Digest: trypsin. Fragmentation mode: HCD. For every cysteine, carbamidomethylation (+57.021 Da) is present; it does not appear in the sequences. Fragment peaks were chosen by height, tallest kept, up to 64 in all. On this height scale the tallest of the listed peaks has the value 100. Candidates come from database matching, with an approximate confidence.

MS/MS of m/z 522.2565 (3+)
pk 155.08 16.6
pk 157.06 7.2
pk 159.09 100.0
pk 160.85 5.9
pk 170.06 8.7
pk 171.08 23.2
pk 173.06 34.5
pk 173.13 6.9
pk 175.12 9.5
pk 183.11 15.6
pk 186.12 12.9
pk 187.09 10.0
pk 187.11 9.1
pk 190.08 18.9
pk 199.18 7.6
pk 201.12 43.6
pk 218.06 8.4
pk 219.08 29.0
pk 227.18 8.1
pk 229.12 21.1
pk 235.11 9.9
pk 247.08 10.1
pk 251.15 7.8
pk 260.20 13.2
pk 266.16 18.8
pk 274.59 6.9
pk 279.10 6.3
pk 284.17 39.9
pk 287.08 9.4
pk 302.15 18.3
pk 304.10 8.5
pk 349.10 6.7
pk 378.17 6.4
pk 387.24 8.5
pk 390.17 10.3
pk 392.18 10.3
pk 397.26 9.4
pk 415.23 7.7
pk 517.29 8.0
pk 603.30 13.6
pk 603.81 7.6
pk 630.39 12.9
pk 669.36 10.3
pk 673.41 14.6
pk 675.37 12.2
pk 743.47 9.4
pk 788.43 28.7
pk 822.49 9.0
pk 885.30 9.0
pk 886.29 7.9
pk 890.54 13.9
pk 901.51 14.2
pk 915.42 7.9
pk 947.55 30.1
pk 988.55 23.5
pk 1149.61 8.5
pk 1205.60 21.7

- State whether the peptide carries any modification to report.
  No.

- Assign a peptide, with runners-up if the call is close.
  IDMGCSLDYLLHK, 0.99

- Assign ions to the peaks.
  y2 at 284.17; y3 at 397.26; y5 at 673.41; y6 at 788.43; y7 at 901.51; y8 at 988.55; y10 at 1205.60; b2 at 229.12; y2-H2O at 266.16; a2 at 201.12; internal-DMG at 304.10; internal-MGC at 349.10; internal-LDY at 392.18

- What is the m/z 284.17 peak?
  Ion: y2. m/z: 284.17. Corresponds to the last 2 residues (HK), charge 1+.